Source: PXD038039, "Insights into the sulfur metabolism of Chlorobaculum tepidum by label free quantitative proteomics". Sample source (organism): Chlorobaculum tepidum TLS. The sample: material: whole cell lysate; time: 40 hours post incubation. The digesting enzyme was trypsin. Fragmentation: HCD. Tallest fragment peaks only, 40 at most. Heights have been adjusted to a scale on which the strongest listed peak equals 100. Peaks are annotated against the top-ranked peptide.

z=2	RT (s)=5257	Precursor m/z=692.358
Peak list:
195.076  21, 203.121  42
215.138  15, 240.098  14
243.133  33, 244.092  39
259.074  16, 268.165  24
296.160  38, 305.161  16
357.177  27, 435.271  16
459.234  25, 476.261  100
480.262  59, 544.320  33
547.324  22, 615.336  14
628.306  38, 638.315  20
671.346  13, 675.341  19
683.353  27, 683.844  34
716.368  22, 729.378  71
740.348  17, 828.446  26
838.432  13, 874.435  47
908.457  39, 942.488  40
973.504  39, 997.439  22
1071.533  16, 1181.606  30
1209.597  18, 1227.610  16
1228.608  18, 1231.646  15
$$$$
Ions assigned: 215.138 internal LE-28, 243.133 internal LE, 244.092 internal EN, 268.165 a3, 296.160 b3, 305.161 y2-17, 357.177 internal LEN, 459.234 y4-17, 476.261 y4, 480.262 y8^2, 615.336 y5-17, 638.315 b6, 683.353 p-18^2, 683.844 p-17^2, 729.378 y6-17, 828.446 y7-17, 908.457 b8, 942.488 y8-17, 1071.533 y9-17, 1181.606 a11, 1209.597 b11
Peptide: (pyro)-QALENVNRPGFR
Confidence in the match: 90%
Alternative assignments: none found
Share of listed intensity explained: 62%; From protein: Bacteriochlorophyll synthase, 34 kDa subunit (bchG, H2VFJ6); Protein positions: 34-45; Residues whose order the peaks leave open: Q1-L3, N5-V6, N7-R8, P9-F11
Looks chimeric with: VMDQLEQSGIVSAGDGSKPR/3 at m/z 692.01, with 544.320 y5, 716.368 y7, 874.435 y9, 973.504 y10